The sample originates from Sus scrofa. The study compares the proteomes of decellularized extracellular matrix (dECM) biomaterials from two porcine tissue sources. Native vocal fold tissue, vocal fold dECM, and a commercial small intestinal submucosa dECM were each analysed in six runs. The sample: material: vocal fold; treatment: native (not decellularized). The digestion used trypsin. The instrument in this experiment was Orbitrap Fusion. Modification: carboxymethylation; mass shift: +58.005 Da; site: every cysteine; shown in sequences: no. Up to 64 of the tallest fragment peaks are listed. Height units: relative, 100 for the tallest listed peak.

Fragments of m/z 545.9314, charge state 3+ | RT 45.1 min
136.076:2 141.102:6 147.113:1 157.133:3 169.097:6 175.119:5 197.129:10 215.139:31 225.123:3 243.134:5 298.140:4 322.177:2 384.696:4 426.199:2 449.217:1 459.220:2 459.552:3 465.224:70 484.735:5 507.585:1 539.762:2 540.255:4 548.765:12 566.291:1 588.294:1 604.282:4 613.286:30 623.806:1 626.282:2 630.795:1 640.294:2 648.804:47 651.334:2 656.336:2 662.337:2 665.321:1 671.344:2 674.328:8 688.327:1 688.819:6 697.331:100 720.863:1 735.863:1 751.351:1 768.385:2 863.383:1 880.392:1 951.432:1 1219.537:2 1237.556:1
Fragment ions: 175.119 y1 +R, 768.385 y5, 384.696 y5^2, 449.217 y6^2 +E, 484.735 y7^2 +A, 548.765 y8^2 +Q, 613.286 y9^2 +E, 648.804 y10^2 +A, 697.331 y11^2 +P, 465.224 y11^3, 243.134 b2 +EL, 588.294 y4-NH3, 751.351 y5-NH3, 880.392 y6-NH3, 951.432 y7-NH3, 539.762 y8-H2O^2, 604.282 y9-H2O^2, 640.294 y10-NH3^2, 688.327 y11-H2O^2, 688.819 y11-NH3^2, 225.123 b2-H2O, 322.177 b3-H2O, 215.139 a2, 540.255 precursor-NH3^3, 141.102 internal PA-CO, 169.097 internal PA, 298.140 internal PAE, 426.199 internal PAEQ, 626.282 internal PAEQAE, 136.076 imm. Y
Top candidate: ELPAEQAEYCIRR
Chance of being right: 0.99
Molecular formula: C69H110N20O24S | Calculated monoisotopic mass: 1634.7723 Da | Share of listed intensity explained: 88% | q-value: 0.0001 | Observed mass: 1634.772 Da